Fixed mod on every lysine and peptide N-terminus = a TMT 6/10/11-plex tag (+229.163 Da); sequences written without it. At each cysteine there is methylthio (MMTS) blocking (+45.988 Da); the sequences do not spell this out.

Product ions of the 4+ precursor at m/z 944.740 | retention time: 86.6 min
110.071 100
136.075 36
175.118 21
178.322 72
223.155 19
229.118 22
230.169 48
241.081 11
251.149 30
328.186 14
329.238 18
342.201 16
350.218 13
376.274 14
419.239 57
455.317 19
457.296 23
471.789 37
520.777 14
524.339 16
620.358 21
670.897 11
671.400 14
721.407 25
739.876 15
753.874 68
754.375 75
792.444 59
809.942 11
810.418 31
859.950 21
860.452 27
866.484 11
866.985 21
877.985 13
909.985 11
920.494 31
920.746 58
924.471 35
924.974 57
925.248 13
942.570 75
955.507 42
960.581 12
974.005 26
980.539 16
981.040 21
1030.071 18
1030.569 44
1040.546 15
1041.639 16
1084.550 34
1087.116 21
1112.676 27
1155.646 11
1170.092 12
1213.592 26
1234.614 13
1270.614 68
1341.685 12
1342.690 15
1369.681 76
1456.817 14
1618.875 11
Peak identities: {"y1": 175.118, "y3": 419.239, "y6": 1040.546, "y6++": 520.777, "b1": 329.238, "b2": 457.296, "b3": 620.358, "b4": 721.407, "b5": 792.444, "b6": 955.507, "b7": 1084.550, "b8": 1213.592, "b9": 1270.614, "b10": 1369.681, "b11++": 753.874, "b12++": 810.418, "b13++": 859.950, "b14++": 924.471, "b15++": 974.005, "y6-H3PO4": 942.570, "y6-H3PO4++": 471.789, "y7-H3PO4": 1041.639, "y8-H3PO4": 1112.676, "y10-H3PO4++": 670.897, "y12-H3PO4": 1618.875, "y12-H3PO4++": 809.942, "y13-H3PO4++": 866.484, "y15-H3PO4++": 980.539, "y16-H3PO4++": 1030.071, "a10": 1341.685, "internal HL-CO": 223.155, "internal VE": 229.118, "internal HL": 251.149, "internal VEV": 328.186, "internal LVE": 342.201, "internal VHL": 350.218, "internal PK": 455.317, "imm. H": 110.071, "imm. Y": 136.075, "cleaved tag": 230.169, "y10-H3PO4++ 13C": 671.400, "b11++ 13C": 754.375, "b13++ 13C": 860.452, "y13-H3PO4++ 13C": 866.985, "b14++ 13C": 924.974, "y15-H3PO4++ 13C": 981.040, "a10 13C": 1342.690}
Likeliest peptide: VQYTAYEEGVHLVEVLYDEVAVPKS[+79.9663]PFR
Confidence: 99%
Modifications: phosphorylation on S25; Elemental formula: C166[13C]8H266N37[15N]2O52P; Monoisotopic mass: 3774.9316 Da; Matched intensity: 79%; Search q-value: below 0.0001; Source protein: Filamin-C (Flnc, Q8VHX6); Protein's organism: Mus musculus; Measured neutral mass: 3774.931 Da; Order not fixed by the main ion series: L16-V22, P23-S25, P26-F27

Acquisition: The sample was taken from Mus musculus. The protease used was trypsin. Spectra from Orbitrap Fusion Lumos.